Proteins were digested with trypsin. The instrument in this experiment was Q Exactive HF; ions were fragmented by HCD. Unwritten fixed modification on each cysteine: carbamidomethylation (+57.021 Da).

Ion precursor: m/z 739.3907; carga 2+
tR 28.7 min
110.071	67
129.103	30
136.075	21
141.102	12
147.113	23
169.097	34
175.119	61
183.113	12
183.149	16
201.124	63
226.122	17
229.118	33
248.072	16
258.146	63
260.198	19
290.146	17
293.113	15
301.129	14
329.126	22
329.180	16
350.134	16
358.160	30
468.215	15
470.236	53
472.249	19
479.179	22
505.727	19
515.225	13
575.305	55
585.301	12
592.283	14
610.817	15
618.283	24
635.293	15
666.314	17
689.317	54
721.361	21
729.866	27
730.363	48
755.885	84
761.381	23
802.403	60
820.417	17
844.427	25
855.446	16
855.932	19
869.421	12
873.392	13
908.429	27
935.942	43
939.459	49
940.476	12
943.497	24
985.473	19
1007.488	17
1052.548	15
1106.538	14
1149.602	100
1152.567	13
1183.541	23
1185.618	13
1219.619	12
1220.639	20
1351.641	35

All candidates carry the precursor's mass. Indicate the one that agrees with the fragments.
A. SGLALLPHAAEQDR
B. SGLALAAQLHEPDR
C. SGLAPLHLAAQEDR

C, sequence SGLAPLHLAAQEDR.

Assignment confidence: 98%
Matched peaks: H immonium (110.071), y1 (175.119), b3 (258.146), y2 (290.146), b4 (329.180), y8 2+ (470.236), y10 2+ (575.305), y11 2+ (610.817), y5 (618.283), y6 (689.317), y7 (802.403), y8 (939.459), y9 (1052.548), y10 (1149.602), y11 (1220.639)